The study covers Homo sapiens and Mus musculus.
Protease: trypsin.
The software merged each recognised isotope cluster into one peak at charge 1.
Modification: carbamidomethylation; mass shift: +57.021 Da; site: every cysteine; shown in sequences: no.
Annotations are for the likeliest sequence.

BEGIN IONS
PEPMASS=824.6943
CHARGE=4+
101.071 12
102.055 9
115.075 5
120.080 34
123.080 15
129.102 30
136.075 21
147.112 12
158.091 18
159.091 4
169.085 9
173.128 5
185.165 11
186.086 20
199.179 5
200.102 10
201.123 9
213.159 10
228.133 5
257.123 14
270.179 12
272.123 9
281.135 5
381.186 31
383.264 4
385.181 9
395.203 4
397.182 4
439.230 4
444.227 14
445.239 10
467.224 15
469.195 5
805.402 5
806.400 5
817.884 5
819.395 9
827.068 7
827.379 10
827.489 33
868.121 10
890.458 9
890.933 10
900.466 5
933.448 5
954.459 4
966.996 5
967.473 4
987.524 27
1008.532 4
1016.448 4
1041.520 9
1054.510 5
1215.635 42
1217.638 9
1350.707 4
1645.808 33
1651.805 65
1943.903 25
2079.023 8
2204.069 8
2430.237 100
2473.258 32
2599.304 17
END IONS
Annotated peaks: 2430.237 = y20; 1215.635 = y20(2+); 129.102 = y1-H2O; 136.075 = Imm-Y; 186.086 = b2; 158.091 = a2; 467.224 = b5-NH3; 257.123 = b3; 101.071 = Imm-Q; 270.179 = internal-LVG; 147.112 = y1; 385.181 = b4; 102.055 = Imm-E; 900.466 = y23(3+); 966.996 = y15(2+); 383.264 = internal-LVGI
Possible identities:
  NAAQVLVGIPLETGQKQYNVDYKLETYLK, probability 90%
Molecular formula: C150H239N37O46
Calculated mass: 3294.7500 Da
Mass error: -0.6 ppm
Share of listed intensity explained: 36%
Cleavages seen: 7 of 28
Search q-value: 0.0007
Measured neutral mass: 3294.748 Da
Residues whose order the peaks leave open: N1-A2, V5-L6, V7-I9, P10-G14, Q15-L28